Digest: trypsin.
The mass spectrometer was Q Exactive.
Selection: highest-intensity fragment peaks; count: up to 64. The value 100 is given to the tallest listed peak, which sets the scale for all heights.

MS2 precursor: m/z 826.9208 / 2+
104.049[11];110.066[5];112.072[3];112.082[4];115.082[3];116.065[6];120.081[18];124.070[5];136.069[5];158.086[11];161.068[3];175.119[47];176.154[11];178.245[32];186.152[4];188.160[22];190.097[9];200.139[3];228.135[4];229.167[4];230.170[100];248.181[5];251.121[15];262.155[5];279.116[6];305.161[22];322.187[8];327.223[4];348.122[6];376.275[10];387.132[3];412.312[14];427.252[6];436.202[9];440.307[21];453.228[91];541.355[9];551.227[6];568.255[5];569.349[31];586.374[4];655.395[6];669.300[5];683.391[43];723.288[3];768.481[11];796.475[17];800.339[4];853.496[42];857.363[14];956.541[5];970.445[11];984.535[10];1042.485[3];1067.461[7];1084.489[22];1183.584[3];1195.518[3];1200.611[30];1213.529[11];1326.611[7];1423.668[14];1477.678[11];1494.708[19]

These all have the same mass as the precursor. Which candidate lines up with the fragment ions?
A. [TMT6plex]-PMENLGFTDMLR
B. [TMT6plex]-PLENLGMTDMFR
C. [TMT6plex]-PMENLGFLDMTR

Candidate B. Matching b and y ions: 3 for A, 19 for B and 3 for C.

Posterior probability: 99%
Peak labels: 175.12 y1; 322.19 y2; 453.23 y3; 568.26 y4; 669.30 y5; 800.34 y6; 857.36 y7; 970.45 y8; 1084.49 y9; 1213.53 y10; 1326.61 y11; 327.22 b1; 440.31 b2; 569.35 b3; 683.39 b4; 796.48 b5; 853.50 b6; 984.54 b7; 1200.61 b9; 305.16 y2-NH3; 436.20 y3-NH3; 551.23 y4-NH3; 1067.46 y9-NH3; 1195.52 y10-H2O; 1183.58 b9-NH3; 412.31 a2; 541.36 a3; 655.40 a4; 768.48 a5; 956.54 a7; 200.14 int NL-CO; 228.14 int NL; 251.12 int MF-CO; 279.12 int MF; 348.12 int MTD; 120.08 imm(F); 230.17 intact tag